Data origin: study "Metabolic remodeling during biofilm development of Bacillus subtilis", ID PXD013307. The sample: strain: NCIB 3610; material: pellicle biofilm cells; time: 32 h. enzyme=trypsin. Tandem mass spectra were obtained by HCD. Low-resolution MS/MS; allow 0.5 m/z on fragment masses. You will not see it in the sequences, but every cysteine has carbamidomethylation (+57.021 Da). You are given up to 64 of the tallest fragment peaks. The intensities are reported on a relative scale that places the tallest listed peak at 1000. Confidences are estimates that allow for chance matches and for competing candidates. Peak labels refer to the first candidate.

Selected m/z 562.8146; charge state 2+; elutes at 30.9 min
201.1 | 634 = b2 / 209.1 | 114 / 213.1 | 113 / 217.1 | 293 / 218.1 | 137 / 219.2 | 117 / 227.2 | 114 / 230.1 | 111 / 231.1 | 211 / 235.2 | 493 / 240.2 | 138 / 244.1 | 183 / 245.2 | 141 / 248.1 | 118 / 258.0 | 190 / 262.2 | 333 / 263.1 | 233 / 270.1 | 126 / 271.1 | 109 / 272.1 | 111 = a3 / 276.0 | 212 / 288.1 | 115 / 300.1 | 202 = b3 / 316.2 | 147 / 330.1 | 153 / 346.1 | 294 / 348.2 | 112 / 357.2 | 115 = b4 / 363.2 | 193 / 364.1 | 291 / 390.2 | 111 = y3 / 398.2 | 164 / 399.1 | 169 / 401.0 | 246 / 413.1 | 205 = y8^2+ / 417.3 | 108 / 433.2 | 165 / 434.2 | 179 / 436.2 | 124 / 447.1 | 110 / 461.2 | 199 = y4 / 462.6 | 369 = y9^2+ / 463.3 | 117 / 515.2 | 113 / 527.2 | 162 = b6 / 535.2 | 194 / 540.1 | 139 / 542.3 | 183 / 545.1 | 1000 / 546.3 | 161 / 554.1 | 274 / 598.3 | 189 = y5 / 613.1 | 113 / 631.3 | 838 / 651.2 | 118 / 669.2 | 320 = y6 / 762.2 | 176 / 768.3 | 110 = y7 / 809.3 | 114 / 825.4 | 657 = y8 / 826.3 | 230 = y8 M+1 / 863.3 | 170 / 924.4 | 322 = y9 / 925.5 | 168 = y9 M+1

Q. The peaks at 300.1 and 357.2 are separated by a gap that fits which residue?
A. The spacing comes out at 57.1. That corresponds to glycine (G), residue mass 57.0.

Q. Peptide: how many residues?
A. 11 amino acid residues.

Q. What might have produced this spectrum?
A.
- SLVGVAHAGWK, 99%

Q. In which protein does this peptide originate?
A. Purine nucleoside phosphorylase YlmD (ylmD, O31726), residues 143 to 153.

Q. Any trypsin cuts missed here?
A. Zero.

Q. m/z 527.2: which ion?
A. m/z 527.2 = b6; the first 6 residues (SLVGVA), charge 1+.